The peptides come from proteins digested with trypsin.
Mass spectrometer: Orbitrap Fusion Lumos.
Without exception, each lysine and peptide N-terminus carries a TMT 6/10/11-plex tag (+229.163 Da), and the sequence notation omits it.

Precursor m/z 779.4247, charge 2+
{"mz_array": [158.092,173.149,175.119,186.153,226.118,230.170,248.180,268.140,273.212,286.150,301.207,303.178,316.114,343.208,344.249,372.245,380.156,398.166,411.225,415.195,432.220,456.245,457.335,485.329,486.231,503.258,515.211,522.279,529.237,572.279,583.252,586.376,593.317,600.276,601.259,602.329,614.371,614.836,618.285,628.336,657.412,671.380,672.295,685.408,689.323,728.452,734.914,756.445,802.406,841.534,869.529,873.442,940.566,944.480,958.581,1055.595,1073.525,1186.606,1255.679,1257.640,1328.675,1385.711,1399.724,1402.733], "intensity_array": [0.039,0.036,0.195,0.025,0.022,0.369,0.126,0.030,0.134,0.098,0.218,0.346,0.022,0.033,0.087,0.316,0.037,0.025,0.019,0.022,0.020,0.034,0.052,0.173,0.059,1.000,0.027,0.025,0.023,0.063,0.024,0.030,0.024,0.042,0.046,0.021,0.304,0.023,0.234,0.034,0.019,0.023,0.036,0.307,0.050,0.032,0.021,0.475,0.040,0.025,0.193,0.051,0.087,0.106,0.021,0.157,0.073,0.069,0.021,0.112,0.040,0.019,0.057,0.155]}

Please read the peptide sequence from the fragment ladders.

The neutral mass is 1556.835 Da for the 2+ precursor at m/z 779.4247.

Starting from water plus a proton (19.018), the y series reads from the C-terminus:
y1 175.119: +156.101 = R
y2 303.178: +128.059 = Q
y3 432.220: +129.042 = E
y4 503.258: +71.038 = A
y5 618.285: +115.027 = D
y6 689.323: +71.038 = A
y7 802.406: +113.083 = L/I
y8 873.442: +71.036 = A
y9 944.480: +71.038 = A
y10 1073.525: +129.045 = E
y11 1186.606: +113.081 = L/I
y12 1257.640: +71.034 = A
Step from the last y ion to MH+: 300.20 = A with the terminal +229.16

b ions read from the N-terminal end; the starting point is a proton (1.007):
b1 301.207: +300.200 = A with the terminal +229.16
b2 372.245: +71.038 = A
b3 485.329: +113.084 = L/I
b4 614.371: +129.042 = E
b5 685.408: +71.037 = A
b6 756.445: +71.037 = A
b7 869.529: +113.084 = L/I
b8 940.566: +71.037 = A
b9 1055.595: +115.029 = D
b11 1255.679: +200.084 = a gap consistent with A + E
Final b -> MH+ less water: 284.15 = a gap consistent with Q + R

The peptide in the match is AALEAAIADAEQR, at 1556.836 Da by calculation. The mass differences alone cannot distinguish L from I.

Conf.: 0.99
Fragment annotation: y1-17 at 158.092, y1 at 175.119, whole tag at 230.170, a1 at 273.212, y2-17 at 286.150, b1 at 301.207, y2 at 303.178, internal DAE at 316.114, a2 at 344.249, b2 at 372.245, y3-17 at 415.195, y3 at 432.220, a3 at 457.335, b3 at 485.329, y4-17 at 486.231, y4 at 503.258, a4 at 586.376, y5-18 at 600.276, y5-17 at 601.259, b4 at 614.371, y5 at 618.285, a5 at 657.412, y6-17 at 672.295, b5 at 685.408, y6 at 689.323, a6 at 728.452, b6 at 756.445, y7 at 802.406, a7 at 841.534, b7 at 869.529, y8 at 873.442, b8 at 940.566, y9 at 944.480, b9 at 1055.595, y10 at 1073.525, y11 at 1186.606, b11 at 1255.679, y12 at 1257.640